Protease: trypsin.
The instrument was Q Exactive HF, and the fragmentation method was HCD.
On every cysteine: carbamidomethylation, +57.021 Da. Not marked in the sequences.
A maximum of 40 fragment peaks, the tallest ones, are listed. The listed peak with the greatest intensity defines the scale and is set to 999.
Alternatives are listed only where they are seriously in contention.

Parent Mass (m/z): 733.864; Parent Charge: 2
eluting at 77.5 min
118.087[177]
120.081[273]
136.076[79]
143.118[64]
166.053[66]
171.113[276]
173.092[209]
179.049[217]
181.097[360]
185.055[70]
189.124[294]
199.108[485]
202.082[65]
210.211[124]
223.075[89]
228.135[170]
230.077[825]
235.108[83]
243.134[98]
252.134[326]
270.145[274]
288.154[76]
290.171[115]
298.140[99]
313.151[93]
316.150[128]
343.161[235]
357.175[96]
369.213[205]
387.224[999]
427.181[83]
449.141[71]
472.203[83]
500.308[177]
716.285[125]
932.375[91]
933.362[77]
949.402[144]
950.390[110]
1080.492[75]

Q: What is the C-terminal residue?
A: That is valine (V).

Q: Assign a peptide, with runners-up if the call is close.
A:
1) DNLENFSFLPTAV (99%)

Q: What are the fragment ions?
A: 387.22 = y4 | 230.08 = b2 | 199.11 = int PT | 181.10 = int PT-H2O | 252.13 = int PTA-H2O | 189.12 = y2 | 171.11 = y2-H2O | 270.15 = int PTA | 120.08 = imm F | 343.16 = b3 | 173.09 = int TA | 369.21 = y4-H2O | 118.09 = y1 | 500.31 = y5 | 228.14 = int NL | 949.40 = b8-H2O | 716.29 = b6-NH3 | 290.17 = y3 | 950.39 = b8-NH3 | 243.13 = int LE | 357.18 = int NLE | 235.11 = int FS | 472.20 = b4 | 1080.49 = b9 | 202.08 = a2

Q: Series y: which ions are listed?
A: y1, y2, y3, y4 and y5.

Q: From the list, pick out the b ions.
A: b2, b3, b4 and b9.

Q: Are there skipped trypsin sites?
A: None present.